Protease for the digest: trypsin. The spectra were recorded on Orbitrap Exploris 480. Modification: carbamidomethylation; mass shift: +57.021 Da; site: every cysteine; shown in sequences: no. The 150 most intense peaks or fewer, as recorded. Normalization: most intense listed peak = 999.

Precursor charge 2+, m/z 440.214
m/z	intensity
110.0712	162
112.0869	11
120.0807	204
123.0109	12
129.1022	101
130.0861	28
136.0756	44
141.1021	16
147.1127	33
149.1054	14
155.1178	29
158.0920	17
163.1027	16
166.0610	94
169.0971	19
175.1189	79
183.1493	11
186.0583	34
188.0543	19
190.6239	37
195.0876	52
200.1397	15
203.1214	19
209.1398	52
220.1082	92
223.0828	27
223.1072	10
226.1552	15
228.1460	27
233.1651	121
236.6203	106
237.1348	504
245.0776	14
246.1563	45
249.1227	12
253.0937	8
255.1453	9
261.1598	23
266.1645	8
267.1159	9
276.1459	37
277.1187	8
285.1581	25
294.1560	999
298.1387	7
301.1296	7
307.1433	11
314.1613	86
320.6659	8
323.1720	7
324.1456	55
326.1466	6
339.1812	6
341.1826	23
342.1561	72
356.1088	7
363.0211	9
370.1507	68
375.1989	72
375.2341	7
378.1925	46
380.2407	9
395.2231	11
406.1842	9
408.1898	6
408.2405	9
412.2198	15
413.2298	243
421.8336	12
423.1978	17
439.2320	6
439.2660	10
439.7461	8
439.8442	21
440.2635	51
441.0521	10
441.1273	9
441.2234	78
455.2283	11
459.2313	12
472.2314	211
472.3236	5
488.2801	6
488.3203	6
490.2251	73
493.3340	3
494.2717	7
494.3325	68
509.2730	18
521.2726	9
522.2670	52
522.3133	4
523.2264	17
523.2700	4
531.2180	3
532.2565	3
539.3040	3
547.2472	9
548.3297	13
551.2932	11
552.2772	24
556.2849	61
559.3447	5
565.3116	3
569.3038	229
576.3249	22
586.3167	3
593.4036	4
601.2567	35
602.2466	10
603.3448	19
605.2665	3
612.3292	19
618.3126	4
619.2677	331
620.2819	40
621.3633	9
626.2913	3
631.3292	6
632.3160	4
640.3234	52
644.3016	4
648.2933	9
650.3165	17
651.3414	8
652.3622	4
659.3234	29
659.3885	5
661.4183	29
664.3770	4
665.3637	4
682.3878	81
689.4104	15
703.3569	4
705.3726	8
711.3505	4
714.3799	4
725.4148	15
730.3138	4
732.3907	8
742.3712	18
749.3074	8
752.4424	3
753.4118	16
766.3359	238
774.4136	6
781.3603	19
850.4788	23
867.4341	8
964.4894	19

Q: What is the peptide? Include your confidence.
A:
* LFEDEAR: 0.99

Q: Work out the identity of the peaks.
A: 112.0869 [imm R-NH3]; 120.0807 [imm F]; 158.0920 [y1-NH3]; 175.1189 [y1]; 228.1460 [y2-H2O]; 233.1651 [a2]; 246.1563 [y2]; 261.1598 [b2]; 301.1296 [y5-H2O++]; 375.1989 [y3]; 490.2251 [y4]; 601.2567 [y5-H2O]; 602.2466 [y5-NH3]; 619.2677 [y5]; 749.3074 [y6-NH3]; 766.3359 [y6]